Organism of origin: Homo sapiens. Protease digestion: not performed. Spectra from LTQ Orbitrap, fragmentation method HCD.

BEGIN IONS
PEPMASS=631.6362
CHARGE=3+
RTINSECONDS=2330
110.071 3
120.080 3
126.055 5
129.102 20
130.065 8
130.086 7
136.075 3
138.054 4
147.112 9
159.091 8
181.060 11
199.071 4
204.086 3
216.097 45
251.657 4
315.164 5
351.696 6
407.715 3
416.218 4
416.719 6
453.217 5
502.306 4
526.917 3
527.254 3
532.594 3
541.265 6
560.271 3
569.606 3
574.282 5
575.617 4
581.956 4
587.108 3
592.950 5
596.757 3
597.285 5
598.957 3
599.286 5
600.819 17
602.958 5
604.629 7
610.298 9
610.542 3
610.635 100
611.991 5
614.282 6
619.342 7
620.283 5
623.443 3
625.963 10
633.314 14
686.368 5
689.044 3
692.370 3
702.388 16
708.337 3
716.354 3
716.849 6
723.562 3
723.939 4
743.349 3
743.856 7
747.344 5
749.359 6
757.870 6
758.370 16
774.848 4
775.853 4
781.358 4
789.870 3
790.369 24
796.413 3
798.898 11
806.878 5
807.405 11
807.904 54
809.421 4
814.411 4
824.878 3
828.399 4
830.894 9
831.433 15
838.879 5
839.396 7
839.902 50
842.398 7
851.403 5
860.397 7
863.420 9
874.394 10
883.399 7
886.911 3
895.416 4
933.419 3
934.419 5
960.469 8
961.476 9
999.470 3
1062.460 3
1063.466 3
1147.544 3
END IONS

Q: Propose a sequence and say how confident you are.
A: {"SQVM[+15.9949]REWEEAERQAK": "very high"}

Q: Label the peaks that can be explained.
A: 216.097 (b2) | 129.102 (y1-H2O) | 702.388 (y6) | 831.433 (y7) | 807.405 (y13-CH4SO(2+)) | 625.963 (precursor-NH3(3+)) | 147.112 (y1) | 830.894 (y13-NH3(2+)) | 610.298 (precursor-CH4SO(3+)) | 159.091 (imm W) | 960.469 (y8) | 130.086 (y1-NH3) | 839.396 (y13(2+)) | 757.870 (y12-CH4SO(2+)) | 351.696 (y6(2+)) | 747.344 (b6) | 315.164 (b3) | 781.358 (y12-NH3(2+)) | 416.218 (y7(2+)) | 251.657 (y4(2+)) | 199.071 (b2-NH3) | 502.306 (y4) | 814.411 (y7-NH3) | 789.870 (y12(2+)) | 1063.466 (b8 M+1) | 1062.460 (b8) | 716.354 (y11(2+)) | 933.419 (b7)

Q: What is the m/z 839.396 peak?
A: Identity of m/z 839.396: y13(2+) - the last 13 residues (VMREWEEAERQAK), charge 2+.